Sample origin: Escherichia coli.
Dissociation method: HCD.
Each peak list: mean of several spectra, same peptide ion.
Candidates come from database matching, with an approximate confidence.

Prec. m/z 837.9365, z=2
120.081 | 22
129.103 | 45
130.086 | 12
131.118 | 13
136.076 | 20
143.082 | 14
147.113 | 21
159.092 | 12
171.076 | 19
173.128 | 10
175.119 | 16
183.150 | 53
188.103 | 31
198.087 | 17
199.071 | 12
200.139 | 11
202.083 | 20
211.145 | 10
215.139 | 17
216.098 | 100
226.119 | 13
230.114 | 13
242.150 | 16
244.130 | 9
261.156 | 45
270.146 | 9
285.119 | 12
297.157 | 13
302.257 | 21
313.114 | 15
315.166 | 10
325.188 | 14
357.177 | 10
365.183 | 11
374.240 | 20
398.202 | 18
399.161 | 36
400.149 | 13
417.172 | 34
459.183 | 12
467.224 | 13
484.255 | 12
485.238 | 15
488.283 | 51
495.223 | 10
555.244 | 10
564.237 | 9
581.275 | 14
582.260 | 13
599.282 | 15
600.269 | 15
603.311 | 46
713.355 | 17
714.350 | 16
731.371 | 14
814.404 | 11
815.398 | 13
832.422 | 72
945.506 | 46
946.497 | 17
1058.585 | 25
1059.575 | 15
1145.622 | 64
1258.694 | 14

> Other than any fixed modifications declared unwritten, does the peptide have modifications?
Yes, the following: deamidation on N11.

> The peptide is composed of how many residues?
15 residues.

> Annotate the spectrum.
147.11 y_1, 261.16 y_2, 374.24 y_3, 488.28 y_4, 603.31 y_5, 731.37 y_6, 832.42 y_7, 945.51 y_8, 1058.59 y_9, 1145.62 y_10, 1258.69 y_11, 216.10 b_2, 417.17 b_4, 129.10 y_1-18, 130.09 y_1-17, 244.13 y_2-17, 714.35 y_6-17, 814.40 y_7-18, 815.40 y_7-17, 198.09 b_2-18, 199.07 b_2-17, 313.11 b_3-17, 399.16 b_4-18, 400.15 b_4-17, 599.28 b_6-18, 600.27 b_6-17, 713.36 b_7-17, 188.10 a_2, 202.08 NS internal, 215.14 IT internal, 230.11 TQ internal, 297.16 NSL-18 internal, 315.17 NSL internal, 459.18 TQN(deam)N internal, 946.50 y_8 M+1, 1059.58 y_9 M+1

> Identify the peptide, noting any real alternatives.
NTNSLSLITQN(deam)NINK (90%) / NTNSLSLITQNN(deam)INK (10%)
Localization is not certain.

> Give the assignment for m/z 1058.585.
Peak m/z 1058.585 -> y_9: the last 9 residues (LITQNNINK), charge 1+.

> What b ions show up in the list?
b2 and b4.